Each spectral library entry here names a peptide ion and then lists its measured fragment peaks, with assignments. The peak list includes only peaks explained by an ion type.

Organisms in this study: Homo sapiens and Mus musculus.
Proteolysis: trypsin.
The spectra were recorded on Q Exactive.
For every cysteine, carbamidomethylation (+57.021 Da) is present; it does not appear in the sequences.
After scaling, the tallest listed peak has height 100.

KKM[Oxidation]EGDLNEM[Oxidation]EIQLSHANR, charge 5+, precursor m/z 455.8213
MZ:102.06 | rel:62 | annotation:E immonium
MZ:104.05 | rel:41 | annotation:M immonium
MZ:110.07 | rel:40 | annotation:H immonium
MZ:129.10 | rel:100 | annotation:b2^2
MZ:175.12 | rel:38 | annotation:y1
MZ:249.13 | rel:32 | annotation:y4^2
MZ:349.19 | rel:25 | annotation:y6^2
MZ:360.20 | rel:48 | annotation:y3
MZ:404.21 | rel:64 | annotation:y7-H2O^2
MZ:404.71 | rel:99 | annotation:y7-NH3^2
MZ:413.22 | rel:32 | annotation:y7^2
MZ:466.73 | rel:34 | annotation:b8^2
MZ:469.76 | rel:28 | annotation:y8^2
MZ:497.26 | rel:43 | annotation:y4
MZ:584.29 | rel:82 | annotation:y5
MZ:697.37 | rel:44 | annotation:y6
MZ:825.43 | rel:26 | annotation:y7
Certainty: firm

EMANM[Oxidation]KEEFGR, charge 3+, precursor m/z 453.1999
MZ:102.06 | rel:70 | annotation:a1
MZ:104.05 | rel:28 | annotation:M immonium
MZ:120.08 | rel:34 | annotation:F immonium
MZ:175.12 | rel:89 | annotation:y1
MZ:232.14 | rel:54 | annotation:y2
MZ:233.09 | rel:32 | annotation:a2
MZ:243.08 | rel:31 | annotation:b2-H2O
MZ:379.21 | rel:81 | annotation:y3
MZ:383.20 | rel:22 | annotation:y6^2
MZ:456.71 | rel:50 | annotation:y7^2
MZ:481.73 | rel:41 | annotation:y8-CH4SO^2
MZ:508.25 | rel:100 | annotation:y4
MZ:513.74 | rel:28 | annotation:y8^2
MZ:517.25 | rel:52 | annotation:y9-CH4SO^2
MZ:549.26 | rel:53 | annotation:y9^2
MZ:619.28 | rel:26 | annotation:y5-H2O
MZ:637.29 | rel:98 | annotation:y5
MZ:765.39 | rel:48 | annotation:y6
Certainty: firm

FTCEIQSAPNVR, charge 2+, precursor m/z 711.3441
MZ:120.08 | rel:25 | annotation:F immonium
MZ:133.04 | rel:28 | annotation:C(cam) immonium
MZ:175.12 | rel:33 | annotation:y1
MZ:221.13 | rel:24 | annotation:a2
MZ:249.12 | rel:19 | annotation:b2
MZ:262.08 | rel:24 | annotation:int. TC
MZ:290.08 | rel:47 | annotation:int. CE
MZ:391.14 | rel:26 | annotation:b3-H2O
MZ:403.16 | rel:25 | annotation:int. CEI
MZ:409.15 | rel:9 | annotation:b3
MZ:468.25 | rel:9 | annotation:y4-NH3
MZ:485.28 | rel:83 | annotation:y4
MZ:538.19 | rel:19 | annotation:b4
MZ:556.31 | rel:46 | annotation:y5
MZ:643.35 | rel:100 | annotation:y6
MZ:754.38 | rel:26 | annotation:y7-NH3
MZ:771.40 | rel:93 | annotation:y7
MZ:884.49 | rel:54 | annotation:y8
MZ:1013.54 | rel:24 | annotation:y9
MZ:1173.56 | rel:9 | annotation:y10
Certainty: firm

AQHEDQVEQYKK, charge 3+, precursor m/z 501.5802
MZ:101.07 | rel:10 | annotation:Q immonium
MZ:102.06 | rel:11 | annotation:E immonium
MZ:110.07 | rel:49 | annotation:H immonium
MZ:129.10 | rel:100 | annotation:y1-H2O
MZ:130.09 | rel:16 | annotation:y1-NH3
MZ:136.08 | rel:58 | annotation:Y immonium
MZ:147.11 | rel:13 | annotation:y1
MZ:183.08 | rel:12 | annotation:b2-NH3
MZ:275.21 | rel:15 | annotation:y2
MZ:292.17 | rel:14 | annotation:int. YK
MZ:339.18 | rel:14 | annotation:y5-H2O^2
MZ:438.27 | rel:13 | annotation:y3
MZ:549.31 | rel:12 | annotation:y4-NH3
MZ:566.34 | rel:16 | annotation:y4
MZ:581.23 | rel:14 | annotation:b5
MZ:652.32 | rel:17 | annotation:y10^2
MZ:695.37 | rel:37 | annotation:y5
MZ:709.29 | rel:51 | annotation:b6
MZ:794.45 | rel:14 | annotation:y6
Certainty: firm

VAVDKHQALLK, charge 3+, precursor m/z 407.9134
MZ:129.10 | rel:92 | annotation:y1-H2O
MZ:130.09 | rel:84 | annotation:y1-NH3
MZ:143.12 | rel:41 | annotation:a2
MZ:147.11 | rel:100 | annotation:y1
MZ:171.11 | rel:21 | annotation:b2
MZ:260.20 | rel:53 | annotation:y2
MZ:313.19 | rel:30 | annotation:int. QAL
MZ:355.22 | rel:54 | annotation:y6^2
MZ:476.78 | rel:42 | annotation:y8^2
MZ:572.37 | rel:75 | annotation:y5
MZ:709.43 | rel:31 | annotation:y6
Certainty: firm